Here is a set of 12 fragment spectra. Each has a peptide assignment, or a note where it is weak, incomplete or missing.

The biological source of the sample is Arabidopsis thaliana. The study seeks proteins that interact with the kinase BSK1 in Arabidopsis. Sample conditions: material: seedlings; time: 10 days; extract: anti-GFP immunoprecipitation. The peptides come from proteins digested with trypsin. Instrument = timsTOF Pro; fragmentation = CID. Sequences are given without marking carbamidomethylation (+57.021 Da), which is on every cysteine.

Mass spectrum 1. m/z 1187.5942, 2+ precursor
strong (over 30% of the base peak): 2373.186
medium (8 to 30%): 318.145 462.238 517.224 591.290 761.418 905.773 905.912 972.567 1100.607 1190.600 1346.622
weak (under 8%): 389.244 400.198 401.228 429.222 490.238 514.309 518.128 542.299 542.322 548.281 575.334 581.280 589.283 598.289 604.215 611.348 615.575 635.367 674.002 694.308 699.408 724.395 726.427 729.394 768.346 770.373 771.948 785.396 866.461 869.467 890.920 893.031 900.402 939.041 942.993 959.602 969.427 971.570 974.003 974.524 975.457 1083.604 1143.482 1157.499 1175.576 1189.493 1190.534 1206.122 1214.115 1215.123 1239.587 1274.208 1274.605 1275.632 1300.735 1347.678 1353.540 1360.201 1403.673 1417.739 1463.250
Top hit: LWEINEDSSTVEPISVLNNSK
Assignment confidence: 90%
Identified fragments:
462.24	y4
761.42	y7
971.57	y9
1100.61	y10
1300.74	y12
429.22	b3
542.30	b4
785.40	b6
900.40	b7
1274.61	b11
1403.67	b12
729.39	y14-NH3++
768.35	b6-NH3
969.43	b8-H2O
1157.50	b10-H2O
401.23	a3
514.31	a4

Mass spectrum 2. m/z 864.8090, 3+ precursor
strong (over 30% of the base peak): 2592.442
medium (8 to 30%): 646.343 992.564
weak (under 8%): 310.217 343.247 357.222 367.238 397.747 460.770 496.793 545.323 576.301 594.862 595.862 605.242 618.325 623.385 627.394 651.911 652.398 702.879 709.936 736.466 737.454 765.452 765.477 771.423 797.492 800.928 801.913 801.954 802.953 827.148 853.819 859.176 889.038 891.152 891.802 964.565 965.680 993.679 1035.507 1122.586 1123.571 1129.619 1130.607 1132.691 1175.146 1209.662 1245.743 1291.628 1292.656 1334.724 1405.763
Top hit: GGIPFRPAPVPVLGLSQSDKQCIR
Assignment confidence: 90%
Identified fragments:
576.30	y4
1291.63	y11
646.34	y11++
702.88	y12++
800.93	y14++
992.56	b10
496.79	b10++
545.32	b11++
594.86	b12++
1209.66	b23++
2592.44	parent

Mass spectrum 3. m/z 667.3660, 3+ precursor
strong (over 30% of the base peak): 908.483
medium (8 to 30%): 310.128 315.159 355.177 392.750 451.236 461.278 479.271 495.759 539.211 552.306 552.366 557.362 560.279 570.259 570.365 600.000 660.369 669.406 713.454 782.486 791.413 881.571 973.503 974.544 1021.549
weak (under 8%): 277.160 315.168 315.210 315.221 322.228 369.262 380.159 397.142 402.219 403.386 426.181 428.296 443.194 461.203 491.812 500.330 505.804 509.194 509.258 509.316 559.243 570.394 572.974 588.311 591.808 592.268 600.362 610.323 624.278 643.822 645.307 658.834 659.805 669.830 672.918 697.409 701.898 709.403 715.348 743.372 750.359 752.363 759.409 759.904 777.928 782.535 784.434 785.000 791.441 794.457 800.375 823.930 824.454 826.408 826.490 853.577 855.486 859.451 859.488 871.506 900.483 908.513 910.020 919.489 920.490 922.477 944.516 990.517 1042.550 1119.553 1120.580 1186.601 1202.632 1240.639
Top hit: LAVAKDIAVEAQNESKWK
Assignment confidence: 90%
Identified fragments:
791.41	y6
990.52	y8
495.76	y8++
1119.55	y9
560.28	y9++
572.97	y15+++
908.48	y16++
782.49	b8
505.80	b10++
451.24	y7-H2O++
315.17	internal AKD
402.22	internal SKW
443.19	internal EAQN

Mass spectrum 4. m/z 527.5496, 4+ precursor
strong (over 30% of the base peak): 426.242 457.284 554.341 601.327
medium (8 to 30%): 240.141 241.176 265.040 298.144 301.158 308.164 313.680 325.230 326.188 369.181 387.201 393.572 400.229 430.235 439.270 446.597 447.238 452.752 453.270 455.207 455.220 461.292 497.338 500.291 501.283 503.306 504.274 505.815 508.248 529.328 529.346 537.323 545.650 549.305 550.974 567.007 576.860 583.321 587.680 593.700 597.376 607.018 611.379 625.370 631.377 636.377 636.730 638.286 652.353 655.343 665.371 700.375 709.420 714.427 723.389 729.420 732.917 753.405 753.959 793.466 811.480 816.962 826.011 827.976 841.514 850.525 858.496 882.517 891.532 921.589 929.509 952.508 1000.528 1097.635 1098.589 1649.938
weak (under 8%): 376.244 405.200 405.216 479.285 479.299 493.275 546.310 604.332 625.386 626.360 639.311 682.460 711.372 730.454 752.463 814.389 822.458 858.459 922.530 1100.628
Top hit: AEKKPAEKKPAAEKPVEEK
Assignment confidence: 99%
Source protein: Histone H2B.6 (H2B, O23629)
Identified fragments:
405.20	y3
504.27	y4
601.33	y5
301.16	y5++
729.42	y6
858.46	y7
929.51	y8
1000.53	y9
549.31	y10++
550.97	y15+++
636.38	y17+++
457.28	b4
554.34	b5
625.37	b6
882.52	b8
505.82	b9++
393.57	b11+++
753.96	b14++
583.32	y5-H2O
604.33	y11-H2O++
732.92	y13-H2O++
816.96	y15-H2O++
439.27	b4-H2O
793.47	b15-H2O++
597.38	a6
298.14	internal PAE
325.23	internal KPV
369.18	internal PAAE
426.24	internal KPAE
455.22	internal PVEE

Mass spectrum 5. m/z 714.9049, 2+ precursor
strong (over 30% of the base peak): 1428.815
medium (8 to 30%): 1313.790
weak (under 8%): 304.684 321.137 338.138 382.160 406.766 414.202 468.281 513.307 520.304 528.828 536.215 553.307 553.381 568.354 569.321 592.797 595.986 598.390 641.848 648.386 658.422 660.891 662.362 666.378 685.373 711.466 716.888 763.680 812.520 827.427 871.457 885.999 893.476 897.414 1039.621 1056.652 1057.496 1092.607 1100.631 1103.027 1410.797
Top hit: DSGLPFTIIRPGR
Assignment confidence: 99%
Identified fragments:
598.39	y5
711.47	y6
812.52	y7
406.77	y7++
1056.65	y9
528.83	y9++
1313.79	y12
1100.63	b10
468.28	y4-NH3
1039.62	y9-NH3
648.39	y12-H2O++
1428.82	parent

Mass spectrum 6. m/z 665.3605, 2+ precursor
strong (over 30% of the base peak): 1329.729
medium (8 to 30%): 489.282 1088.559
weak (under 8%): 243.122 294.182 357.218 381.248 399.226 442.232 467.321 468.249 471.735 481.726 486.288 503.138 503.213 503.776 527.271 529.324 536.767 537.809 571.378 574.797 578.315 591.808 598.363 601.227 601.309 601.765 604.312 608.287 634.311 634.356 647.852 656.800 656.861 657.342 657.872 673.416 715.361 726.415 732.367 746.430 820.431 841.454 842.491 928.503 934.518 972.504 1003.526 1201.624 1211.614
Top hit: KIDQLQDSVQR
Assignment confidence: 99%
Identified fragments:
489.28	y4
604.31	y5
732.37	y6
1088.56	y9
1201.62	y10
601.31	y10++
357.22	b3
598.36	b5
726.42	b6
841.45	b7
578.32	b10++
468.25	b4-NH3
656.86	parent-NH3++
1329.73	parent

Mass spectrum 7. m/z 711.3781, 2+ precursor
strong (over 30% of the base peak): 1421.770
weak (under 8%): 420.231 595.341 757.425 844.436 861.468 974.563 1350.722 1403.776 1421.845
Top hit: AYGGVLSGSAVRER
Assignment confidence: 60%
Identified fragments:
861.47	y8
1350.72	y13
844.44	y8-NH3

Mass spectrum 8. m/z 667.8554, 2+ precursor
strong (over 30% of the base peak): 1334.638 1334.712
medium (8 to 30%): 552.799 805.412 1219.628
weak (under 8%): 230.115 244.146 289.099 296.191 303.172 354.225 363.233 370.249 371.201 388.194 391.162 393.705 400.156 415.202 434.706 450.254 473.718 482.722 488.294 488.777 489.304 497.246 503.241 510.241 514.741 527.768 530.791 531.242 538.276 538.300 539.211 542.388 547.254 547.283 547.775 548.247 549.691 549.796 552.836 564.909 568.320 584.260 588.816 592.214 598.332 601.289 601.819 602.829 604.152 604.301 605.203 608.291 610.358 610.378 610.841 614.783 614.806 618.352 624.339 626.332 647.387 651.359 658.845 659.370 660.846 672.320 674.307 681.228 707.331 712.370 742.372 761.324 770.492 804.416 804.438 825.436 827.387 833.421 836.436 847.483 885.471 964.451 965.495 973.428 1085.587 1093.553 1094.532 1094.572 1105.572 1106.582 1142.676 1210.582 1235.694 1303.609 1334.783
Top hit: LKQEEEKFQR
Assignment confidence: 90%
Identified fragments:
303.17	y2
450.25	y3
836.44	y6
965.50	y7
1093.55	y8
547.28	y8++
370.25	b3
885.47	b7
538.28	y8-H2O++
658.85	parent-H2O++

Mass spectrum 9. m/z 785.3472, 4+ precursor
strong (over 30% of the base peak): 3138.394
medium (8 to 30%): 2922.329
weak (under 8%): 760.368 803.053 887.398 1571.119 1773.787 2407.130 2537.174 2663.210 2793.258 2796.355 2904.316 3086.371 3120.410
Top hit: SEEEQEEGYRKPSYGRSEEQEEGSYR
Assignment confidence: 60%
Identified fragments:
1773.79	y15
887.40	y15++
2407.13	y20
803.05	y20+++
2793.26	y23
2922.33	y24
2904.32	y24-H2O
3138.39	parent

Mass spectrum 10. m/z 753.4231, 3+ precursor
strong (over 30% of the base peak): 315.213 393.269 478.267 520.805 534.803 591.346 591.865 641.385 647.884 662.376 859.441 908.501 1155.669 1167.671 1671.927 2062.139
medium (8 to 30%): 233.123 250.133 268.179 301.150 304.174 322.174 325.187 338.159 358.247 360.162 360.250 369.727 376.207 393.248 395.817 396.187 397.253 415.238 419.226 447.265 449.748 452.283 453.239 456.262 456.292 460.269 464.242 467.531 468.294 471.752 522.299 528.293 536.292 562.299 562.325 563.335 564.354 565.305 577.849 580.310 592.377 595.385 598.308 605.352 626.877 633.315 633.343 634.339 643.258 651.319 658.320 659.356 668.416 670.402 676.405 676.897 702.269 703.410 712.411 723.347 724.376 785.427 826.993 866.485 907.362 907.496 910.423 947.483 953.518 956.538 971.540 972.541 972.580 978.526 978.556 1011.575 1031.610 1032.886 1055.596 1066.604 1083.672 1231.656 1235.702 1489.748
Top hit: VPPVVEHAPAGLIAALSASYPAK
Assignment confidence: 90%
Identified fragments:
478.27	y4
565.31	y5
907.50	y9
978.53	y10
2062.14	y21
393.25	b4
415.24	b8++
1167.67	b12
676.41	b14++
972.54	b20++
908.50	b9-H2O

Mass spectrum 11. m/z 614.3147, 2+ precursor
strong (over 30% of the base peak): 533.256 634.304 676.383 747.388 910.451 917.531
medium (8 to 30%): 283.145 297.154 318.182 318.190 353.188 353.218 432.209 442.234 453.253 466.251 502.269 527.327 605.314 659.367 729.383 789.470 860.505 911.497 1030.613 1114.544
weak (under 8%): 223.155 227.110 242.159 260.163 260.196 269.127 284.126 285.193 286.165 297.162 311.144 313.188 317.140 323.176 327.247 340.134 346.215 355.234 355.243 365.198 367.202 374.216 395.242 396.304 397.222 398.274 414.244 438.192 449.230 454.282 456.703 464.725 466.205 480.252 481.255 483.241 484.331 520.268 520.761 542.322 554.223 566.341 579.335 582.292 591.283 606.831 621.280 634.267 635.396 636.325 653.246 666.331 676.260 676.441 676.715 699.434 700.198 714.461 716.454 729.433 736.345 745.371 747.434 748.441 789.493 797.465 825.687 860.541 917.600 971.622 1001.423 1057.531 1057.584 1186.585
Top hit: IGFYLTTCPR
Assignment confidence: 99%
Identified fragments:
432.21	y3
533.26	y4
634.30	y5
747.39	y6
910.45	y7
1057.53	y8
1114.54	y9
318.18	b3
481.26	b4
729.38	y6-H2O
365.20	y6-H2O++
520.27	y8-H2O++
520.76	y8-NH3++
453.25	a4
605.31	parent-H2O++

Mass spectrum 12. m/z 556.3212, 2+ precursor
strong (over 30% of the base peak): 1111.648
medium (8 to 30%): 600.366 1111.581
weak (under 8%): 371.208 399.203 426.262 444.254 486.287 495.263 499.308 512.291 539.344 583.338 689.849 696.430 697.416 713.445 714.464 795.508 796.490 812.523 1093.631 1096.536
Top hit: GGGQVIPTARR
Assignment confidence: 90%
Source protein: Elongation factor 2 (LOS1, Q9ASR1)
Identified fragments:
600.37	y5
713.45	y6
812.52	y7
499.31	y9++
399.20	b5
512.29	b6
486.29	y4-NH3
583.34	y5-NH3
696.43	y6-NH3
795.51	y7-NH3
495.26	b6-NH3
371.21	a5
1111.65	parent